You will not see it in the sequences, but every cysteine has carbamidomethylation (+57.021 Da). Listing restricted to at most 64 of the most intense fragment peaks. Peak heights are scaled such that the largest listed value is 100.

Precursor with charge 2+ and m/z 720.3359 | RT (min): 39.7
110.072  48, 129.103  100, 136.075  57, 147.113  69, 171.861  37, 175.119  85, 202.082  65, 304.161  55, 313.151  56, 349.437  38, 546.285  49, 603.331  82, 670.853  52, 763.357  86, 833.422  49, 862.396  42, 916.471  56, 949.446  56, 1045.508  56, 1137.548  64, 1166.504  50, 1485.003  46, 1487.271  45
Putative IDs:
  NSTSTSVCPSPFR (0.99)
Modified residues: only the fixed ones | Calculated monoisotopic mass: 1438.6511 Da | Precursor mass error: +4.3 ppm | Share of listed intensity explained: 33% | Organism: Mus musculus | Observed mass: 1438.657 Da | Order not fixed by the main ion series: N1-S2, S4-T5, S6-V7, P9-F12
Ions assigned: 175.119: y1; 202.082: b2; 603.331: y5; 763.357: y6; 949.446: y8; 1137.548: y10

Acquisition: Sample source (organism): Mus musculus. Sample conditions: material: brain tryptic digest; dose: 100 ng peptide injected. The protease here was trypsin. Mass spectrometer: Q Exactive. Fragmentation method: HCD.